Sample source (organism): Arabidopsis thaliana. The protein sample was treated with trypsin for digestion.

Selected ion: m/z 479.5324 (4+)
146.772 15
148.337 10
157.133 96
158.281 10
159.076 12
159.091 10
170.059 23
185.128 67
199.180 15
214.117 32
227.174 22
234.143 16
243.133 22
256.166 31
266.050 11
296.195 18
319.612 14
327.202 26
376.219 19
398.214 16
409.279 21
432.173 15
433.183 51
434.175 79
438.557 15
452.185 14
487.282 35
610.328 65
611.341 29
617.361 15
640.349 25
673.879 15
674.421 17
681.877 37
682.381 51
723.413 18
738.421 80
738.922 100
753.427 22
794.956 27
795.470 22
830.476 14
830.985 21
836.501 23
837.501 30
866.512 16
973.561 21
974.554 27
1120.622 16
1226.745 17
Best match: IAAAIIELFHLLPHAASK
Est. probability: 0.90
Molecular formula: C91H147N23O22
Monoisotopic mass: 1914.1091 Da
Mass error: -4.5 ppm
Observed mass: 1914.100 Da
Explained peaks:
146.772 15 ?
148.337 10 ?
157.133 96 a2
158.281 10 ?
159.076 12 int(AS)
159.091 10 ?
170.059 23 ?
185.128 67 b2
199.180 15 int(II-CO)
214.117 32 int(AAA)
227.174 22 int(II)
234.143 16 y2
243.133 22 int(IE)
256.166 31 b3
266.050 11 ?
296.195 18 ?
319.612 14 ?
327.202 26 b4
376.219 19 y4
398.214 16 int(LFH)
409.279 21 ?
432.173 15 ?
433.183 51 ?
434.175 79 ?
438.557 15 ?
452.185 14 ?
487.282 35 y9^2
610.328 65 y6
611.341 29 ?
617.361 15 y11^2
640.349 25 ?
673.879 15 ?
674.421 17 ?
681.877 37 y12^2
682.381 51 y12^2 13C
723.413 18 y7
738.421 80 y13^2
738.922 100 y13^2 13C
753.427 22 ?
794.956 27 y14^2
795.470 22 ?
830.476 14 y15^2
830.985 21 y15^2 13C
836.501 23 y8
837.501 30 ?
866.512 16 ?
973.561 21 y9
974.554 27 ?
1120.622 16 y10
1226.745 17 ?